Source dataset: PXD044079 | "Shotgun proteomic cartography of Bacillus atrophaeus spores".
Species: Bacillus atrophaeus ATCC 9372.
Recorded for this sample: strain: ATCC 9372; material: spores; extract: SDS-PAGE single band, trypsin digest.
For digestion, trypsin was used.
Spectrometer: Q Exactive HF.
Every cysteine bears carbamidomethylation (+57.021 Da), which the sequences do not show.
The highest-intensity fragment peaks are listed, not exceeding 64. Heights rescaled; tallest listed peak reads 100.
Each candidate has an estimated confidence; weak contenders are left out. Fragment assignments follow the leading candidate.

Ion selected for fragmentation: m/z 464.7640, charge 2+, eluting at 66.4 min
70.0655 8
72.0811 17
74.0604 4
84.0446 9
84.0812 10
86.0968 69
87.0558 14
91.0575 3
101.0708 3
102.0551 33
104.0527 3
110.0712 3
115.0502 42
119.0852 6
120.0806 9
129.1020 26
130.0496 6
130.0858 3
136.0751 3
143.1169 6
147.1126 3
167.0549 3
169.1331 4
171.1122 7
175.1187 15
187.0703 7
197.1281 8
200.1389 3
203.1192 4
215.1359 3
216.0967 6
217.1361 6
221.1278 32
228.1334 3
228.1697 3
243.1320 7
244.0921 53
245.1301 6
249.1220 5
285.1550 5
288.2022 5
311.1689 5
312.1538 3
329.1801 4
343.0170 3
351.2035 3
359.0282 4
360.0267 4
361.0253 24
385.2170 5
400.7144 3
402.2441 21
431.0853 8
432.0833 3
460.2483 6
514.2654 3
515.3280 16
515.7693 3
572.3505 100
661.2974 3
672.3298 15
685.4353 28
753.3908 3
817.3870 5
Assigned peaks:
m/z 84.0446: imm E-H2O
m/z 86.0968: imm L/I
m/z 87.0558: a2
m/z 102.0551: imm E
m/z 115.0502: b2
m/z 175.1187: y1
m/z 187.0703: internal GE
m/z 200.1389: internal IN-CO
m/z 216.0967: a3
m/z 228.1334: internal IN
m/z 243.1320: internal EL
m/z 244.0921: b3
m/z 285.1550: internal GIN
m/z 288.2022: y2
m/z 385.2170: y3-NH3
m/z 402.2441: y3
m/z 515.3280: y4
m/z 572.3505: y5
m/z 685.4353: y6
Candidate peptides:
* GGELGINIR, probability 0.99
Monoisotopic mass: 927.5138 Da; Mass error: -0.4 ppm; Cleavages seen: 7 of 8; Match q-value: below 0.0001; Measured neutral mass: 927.513 Da
Further peaks fit a co-eluting peptide: IGVM(+15.99)YFGK (2+), giving y1 147.1126, b2 171.1122, y3 351.2035, y4 514.2654, y5 661.2974, y7 817.3870